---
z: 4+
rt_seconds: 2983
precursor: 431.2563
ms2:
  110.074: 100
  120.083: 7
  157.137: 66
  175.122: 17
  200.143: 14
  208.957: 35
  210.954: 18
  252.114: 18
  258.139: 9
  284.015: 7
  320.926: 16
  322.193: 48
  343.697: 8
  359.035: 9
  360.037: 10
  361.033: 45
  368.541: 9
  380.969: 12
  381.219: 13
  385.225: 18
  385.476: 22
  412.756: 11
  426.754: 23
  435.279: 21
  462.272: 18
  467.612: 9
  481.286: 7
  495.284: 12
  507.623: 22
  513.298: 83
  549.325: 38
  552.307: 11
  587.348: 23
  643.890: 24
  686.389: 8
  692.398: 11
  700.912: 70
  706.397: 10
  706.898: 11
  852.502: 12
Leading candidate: [Carbamyl]-RQILAARAIHNIFR
P(correct): 98%
Runners-up: -
Mods: carbamylation on the N-terminus
Share of listed intensity explained: 44%
Bond coverage: 7 of 13
Protein: DCC-interacting protein 13-alpha (APPL1, Q9UKG1)
Protein positions: 526-539
Order not fixed by the main ion series: R1-R7
Ions assigned:
imm. H: 110.074
imm. F: 120.083
y1: 175.122
y2: 322.193
y5(2+): 343.697
b7(2+): 426.754
y3: 435.279
b8(2+): 462.272
b12(3+): 467.612
y4: 549.325
b10(2+): 587.348
b12-NH3(2+): 692.398
b12(2+): 700.912
b7: 852.502

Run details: The sample analysed here came from Homo sapiens. Fragmented by HCD.